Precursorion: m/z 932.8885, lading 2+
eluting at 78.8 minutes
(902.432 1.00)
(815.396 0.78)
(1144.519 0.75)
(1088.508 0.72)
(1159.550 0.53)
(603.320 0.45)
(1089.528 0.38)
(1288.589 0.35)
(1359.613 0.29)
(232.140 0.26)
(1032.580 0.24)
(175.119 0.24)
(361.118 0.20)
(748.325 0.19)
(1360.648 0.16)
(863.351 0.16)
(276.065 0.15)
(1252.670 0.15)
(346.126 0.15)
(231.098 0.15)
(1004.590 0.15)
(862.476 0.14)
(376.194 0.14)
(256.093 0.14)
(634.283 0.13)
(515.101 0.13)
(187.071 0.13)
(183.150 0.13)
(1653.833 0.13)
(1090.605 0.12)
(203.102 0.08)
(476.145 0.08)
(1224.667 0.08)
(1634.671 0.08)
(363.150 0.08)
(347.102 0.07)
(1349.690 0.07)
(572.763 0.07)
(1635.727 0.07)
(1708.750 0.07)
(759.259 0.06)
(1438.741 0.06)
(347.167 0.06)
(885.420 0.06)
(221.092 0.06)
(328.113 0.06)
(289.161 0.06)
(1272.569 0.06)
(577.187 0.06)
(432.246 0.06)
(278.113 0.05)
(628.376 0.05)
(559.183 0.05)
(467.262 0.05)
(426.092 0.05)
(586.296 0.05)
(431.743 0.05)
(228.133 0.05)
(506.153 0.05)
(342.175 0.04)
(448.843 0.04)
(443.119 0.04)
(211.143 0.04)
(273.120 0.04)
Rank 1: TEDC[Carbamidomethyl]AEAWSPDNLSNR
Probability correct: 99%
Not ruled out: none close
Modified residues: carbamidomethylation on C4
Elemental formula: C75H113N23O31S
Theoretical neutral mass: 1863.7694 Da
Mass error: -3.7 ppm
Share of listed intensity explained: 55%
Bond coverage: 12 of 15
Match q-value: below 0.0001
Protein match: Delta-aminolevulinic acid dehydratase (hemB, Q5LRP9)
Position in protein: 93-108
Annotated peaks:
175.12,y1
203.10,a2
228.13,NL internal
231.10,b2
276.07,DC[Carbamidomethyl] internal
289.16,y2
328.11,b3-18
346.13,b3
347.10,DC[Carbamidomethyl]A internal
361.12,C[Carbamidomethyl]AE internal
376.19,y3
476.15,EDC[Carbamidomethyl]A internal
506.15,b4
559.18,b5-18
577.19,b5
586.30,y5-17
603.32,y5
759.26,b7-18
815.40,y7
902.43,y8
1088.51,y9
1159.55,y10
1288.59,y11
1359.61,y12
1634.67,y14

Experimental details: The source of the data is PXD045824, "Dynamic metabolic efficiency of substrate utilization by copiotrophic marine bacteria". Organisms in this study: Alteromonas macleodii and Ruegeria pomeroyi DSS-3. Conditions of this sample: strain: DSS-3; material: cells; medium: acetate. The enzyme used for digestion was trypsin. Measurements were performed with Orbitrap Fusion as the instrument.